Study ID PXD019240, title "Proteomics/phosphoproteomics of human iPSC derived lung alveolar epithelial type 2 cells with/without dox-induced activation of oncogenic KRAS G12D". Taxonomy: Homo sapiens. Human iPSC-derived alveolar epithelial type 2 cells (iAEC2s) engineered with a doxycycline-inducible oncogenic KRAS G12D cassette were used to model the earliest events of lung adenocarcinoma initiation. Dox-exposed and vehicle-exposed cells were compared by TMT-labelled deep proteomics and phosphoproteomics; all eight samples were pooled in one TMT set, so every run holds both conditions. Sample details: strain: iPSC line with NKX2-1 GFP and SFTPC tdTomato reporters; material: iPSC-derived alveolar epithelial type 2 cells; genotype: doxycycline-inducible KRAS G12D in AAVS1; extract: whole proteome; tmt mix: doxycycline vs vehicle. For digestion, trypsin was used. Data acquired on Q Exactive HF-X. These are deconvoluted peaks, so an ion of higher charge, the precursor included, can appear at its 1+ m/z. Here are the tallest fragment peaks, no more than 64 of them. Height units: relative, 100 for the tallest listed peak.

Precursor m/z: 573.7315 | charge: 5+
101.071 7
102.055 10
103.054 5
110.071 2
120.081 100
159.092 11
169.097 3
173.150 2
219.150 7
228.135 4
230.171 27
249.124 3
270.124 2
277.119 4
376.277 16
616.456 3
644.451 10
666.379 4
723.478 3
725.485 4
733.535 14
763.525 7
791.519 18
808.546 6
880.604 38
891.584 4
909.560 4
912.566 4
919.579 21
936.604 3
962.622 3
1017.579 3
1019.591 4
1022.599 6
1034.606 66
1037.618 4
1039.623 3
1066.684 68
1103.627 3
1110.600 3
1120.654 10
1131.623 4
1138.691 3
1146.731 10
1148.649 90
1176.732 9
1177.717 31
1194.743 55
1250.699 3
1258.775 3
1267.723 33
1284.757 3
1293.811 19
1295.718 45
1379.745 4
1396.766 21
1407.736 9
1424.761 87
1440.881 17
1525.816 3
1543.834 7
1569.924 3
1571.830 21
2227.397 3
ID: [TMT6plex]-GK[TMT6plex]FQDNFEFVQWFK[TMT6plex]K[TMT6plex] (0.99)
PTMs: a TMT 6/10/11-plex tag on the N-terminus, a TMT 6/10/11-plex tag on K2, a TMT 6/10/11-plex tag on K14 and a TMT 6/10/11-plex tag on K15; Elemental formula: C127[13C]16H210N26[15N]4O31; Monoisotopic mass: 2863.6196 Da; Mass error: +0.5 ppm; Intensity explained: 88%; Backbone bonds with an ion: 13 of 14; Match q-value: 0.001; Source protein: Microtubule-associated protein RP/EB family member 1 (MAPRE1, Q15691); Protein positions: 99-113; Taxon: Homo sapiens; Measured neutral mass: 2863.621 Da; Order taken from the database: G1-K2
Peaks accounted for: 376.277 is y1 +K[TMT6plex]; 733.535 is y2 +K[TMT6plex]; 880.604 is y3 +F; 1066.684 is y4 +W; 1194.743 is y5 +Q; 1293.811 is y6 +V; 1440.881 is y7 +F; 1569.924 is y8 +E; 644.451 is b2 +[TMT6plex]-GK[TMT6plex]; 791.519 is b3 +F; 919.579 is b4 +Q; 1034.606 is b5 +D; 1148.649 is b6 +N; 1295.718 is b7 +F; 1424.761 is b8 +E; 1571.830 is b9 +F; 1177.717 is y5-NH3; 1017.579 is b5-NH3; 1131.623 is b6-NH3; 1407.736 is b8-NH3; 616.456 is a2; 763.525 is a3; 891.584 is a4; 1120.654 is a6; 1267.723 is a7; 1396.766 is a8; 1543.834 is a9; 228.135 is internal VQ; 249.124 is internal FE-CO; 277.119 is internal FE; 101.071 is imm. Q; 102.055 is imm. E; 120.081 is imm. F; 159.092 is imm. W; 230.171 is whole tag